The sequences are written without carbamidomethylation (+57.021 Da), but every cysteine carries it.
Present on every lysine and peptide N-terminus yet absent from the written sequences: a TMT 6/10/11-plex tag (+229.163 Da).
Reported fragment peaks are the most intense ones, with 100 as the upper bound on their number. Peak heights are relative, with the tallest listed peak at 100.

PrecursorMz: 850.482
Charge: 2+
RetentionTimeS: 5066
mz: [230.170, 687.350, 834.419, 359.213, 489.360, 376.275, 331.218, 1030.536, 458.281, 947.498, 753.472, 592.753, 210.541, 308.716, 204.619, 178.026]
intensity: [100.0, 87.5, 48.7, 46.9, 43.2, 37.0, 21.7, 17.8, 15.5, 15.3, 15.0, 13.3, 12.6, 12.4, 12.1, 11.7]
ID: EVNDFITYLK
Probability correct: 0.99
Mods: only the fixed ones | Elemental formula: C74[13C]8H128N14[15N]2O22 | Calculated mass: 1698.9598 Da | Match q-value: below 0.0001 | Species: Danio rerio | Observed mass: 1698.949 Da | Residues whose order the peaks leave open: N3-D4, T7-Y8
Marked peaks:
230.17,tag ion
687.35,b4
834.42,b5
359.21,b1
489.36,y2
376.28,y1
331.22,a1
1030.54,b7-H2O
458.28,b2
947.50,b6
753.47,y4

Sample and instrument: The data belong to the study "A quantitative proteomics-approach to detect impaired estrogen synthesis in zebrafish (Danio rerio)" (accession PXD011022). The analysed material came from Danio rerio. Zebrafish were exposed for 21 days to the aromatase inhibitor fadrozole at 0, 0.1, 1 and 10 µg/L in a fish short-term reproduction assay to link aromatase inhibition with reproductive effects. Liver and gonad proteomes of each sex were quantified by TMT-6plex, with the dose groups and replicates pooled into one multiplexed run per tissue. The sample: material: testis; time: 21 days exposure. The enzyme used for digestion was trypsin. The spectra were recorded on Q Exactive.